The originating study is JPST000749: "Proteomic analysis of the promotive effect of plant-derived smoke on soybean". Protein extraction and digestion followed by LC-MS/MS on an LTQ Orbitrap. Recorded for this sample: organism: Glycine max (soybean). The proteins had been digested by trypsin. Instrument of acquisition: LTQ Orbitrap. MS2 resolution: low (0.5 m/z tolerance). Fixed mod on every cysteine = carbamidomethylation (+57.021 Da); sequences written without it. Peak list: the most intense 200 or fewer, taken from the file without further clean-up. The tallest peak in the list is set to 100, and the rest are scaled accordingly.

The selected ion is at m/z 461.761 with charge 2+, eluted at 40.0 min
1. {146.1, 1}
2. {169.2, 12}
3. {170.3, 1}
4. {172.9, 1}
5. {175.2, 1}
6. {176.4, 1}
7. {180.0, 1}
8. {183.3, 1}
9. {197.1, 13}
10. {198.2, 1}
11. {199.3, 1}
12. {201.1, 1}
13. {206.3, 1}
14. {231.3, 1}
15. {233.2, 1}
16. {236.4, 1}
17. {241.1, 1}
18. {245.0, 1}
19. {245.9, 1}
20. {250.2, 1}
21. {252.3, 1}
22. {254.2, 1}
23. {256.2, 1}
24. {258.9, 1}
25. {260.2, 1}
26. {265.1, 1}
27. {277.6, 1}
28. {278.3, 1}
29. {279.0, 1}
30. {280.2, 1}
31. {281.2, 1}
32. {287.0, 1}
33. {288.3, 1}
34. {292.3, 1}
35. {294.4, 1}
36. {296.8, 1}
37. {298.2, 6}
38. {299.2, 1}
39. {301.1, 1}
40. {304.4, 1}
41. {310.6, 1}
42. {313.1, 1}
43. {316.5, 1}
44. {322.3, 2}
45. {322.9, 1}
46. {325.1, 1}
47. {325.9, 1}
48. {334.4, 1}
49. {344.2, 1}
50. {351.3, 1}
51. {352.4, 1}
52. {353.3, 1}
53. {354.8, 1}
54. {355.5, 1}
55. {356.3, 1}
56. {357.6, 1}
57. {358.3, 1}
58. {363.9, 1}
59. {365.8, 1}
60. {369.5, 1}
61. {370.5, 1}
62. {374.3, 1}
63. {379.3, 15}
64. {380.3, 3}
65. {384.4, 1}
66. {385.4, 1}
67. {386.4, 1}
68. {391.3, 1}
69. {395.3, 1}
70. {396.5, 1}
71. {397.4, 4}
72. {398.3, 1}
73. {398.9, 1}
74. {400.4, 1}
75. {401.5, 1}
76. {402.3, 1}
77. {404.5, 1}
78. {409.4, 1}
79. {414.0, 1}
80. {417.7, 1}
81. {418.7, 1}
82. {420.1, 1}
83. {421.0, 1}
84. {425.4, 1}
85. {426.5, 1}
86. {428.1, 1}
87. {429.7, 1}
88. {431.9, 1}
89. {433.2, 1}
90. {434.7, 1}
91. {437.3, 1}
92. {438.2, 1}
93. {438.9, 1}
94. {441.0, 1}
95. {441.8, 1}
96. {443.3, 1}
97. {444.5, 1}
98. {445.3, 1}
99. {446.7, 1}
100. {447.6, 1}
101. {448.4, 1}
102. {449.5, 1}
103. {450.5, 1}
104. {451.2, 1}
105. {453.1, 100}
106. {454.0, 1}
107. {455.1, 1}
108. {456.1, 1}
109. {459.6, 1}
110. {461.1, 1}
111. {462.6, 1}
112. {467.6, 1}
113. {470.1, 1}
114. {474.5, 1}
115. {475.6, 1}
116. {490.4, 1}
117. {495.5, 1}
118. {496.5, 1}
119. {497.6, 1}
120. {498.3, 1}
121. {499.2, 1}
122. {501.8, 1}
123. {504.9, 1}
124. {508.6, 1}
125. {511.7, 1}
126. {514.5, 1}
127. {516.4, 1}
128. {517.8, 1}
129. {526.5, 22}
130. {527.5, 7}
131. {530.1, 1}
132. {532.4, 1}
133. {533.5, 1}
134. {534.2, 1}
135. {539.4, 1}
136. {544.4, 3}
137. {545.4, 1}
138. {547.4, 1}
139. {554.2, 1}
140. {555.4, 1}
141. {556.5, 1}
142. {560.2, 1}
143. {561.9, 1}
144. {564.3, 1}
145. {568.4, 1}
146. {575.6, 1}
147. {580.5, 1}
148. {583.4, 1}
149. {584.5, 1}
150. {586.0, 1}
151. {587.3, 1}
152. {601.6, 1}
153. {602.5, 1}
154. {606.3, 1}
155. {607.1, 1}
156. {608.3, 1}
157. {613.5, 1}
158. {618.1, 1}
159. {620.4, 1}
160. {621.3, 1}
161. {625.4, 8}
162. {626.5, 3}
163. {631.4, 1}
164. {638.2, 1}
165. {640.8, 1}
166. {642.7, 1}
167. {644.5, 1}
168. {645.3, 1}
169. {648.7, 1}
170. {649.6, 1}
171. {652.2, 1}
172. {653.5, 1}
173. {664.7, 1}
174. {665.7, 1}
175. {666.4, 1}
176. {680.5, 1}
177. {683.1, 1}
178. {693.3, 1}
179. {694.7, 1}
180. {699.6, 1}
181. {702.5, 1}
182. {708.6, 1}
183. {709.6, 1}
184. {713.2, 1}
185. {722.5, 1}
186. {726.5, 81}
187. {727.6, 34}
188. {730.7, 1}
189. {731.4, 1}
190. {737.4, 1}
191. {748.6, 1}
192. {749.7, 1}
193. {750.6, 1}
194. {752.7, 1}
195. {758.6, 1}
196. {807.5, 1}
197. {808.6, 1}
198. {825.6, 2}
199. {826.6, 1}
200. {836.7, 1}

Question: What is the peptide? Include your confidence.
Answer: PVTVFGFR (0.99)

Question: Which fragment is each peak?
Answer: 379.3 y3; 625.4 y5; 726.5 y6; 825.6 y7; 197.1 b2; 298.2 b3; 397.4 b4; 544.4 b5; 169.2 a2; 526.5 y4 or b5-H2O; 453.1 parent-H2O^2; 380.3 y3 isotope; 398.3 b4 isotope; 545.4 b5 isotope; 626.5 y5 isotope; 727.6 y6 isotope; 826.6 y7 isotope

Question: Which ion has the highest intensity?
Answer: m/z 453.1 is identified as parent-H2O^2, representing the whole peptide after loss of water.

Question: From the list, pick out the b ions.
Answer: b2, b3, b4 and b5.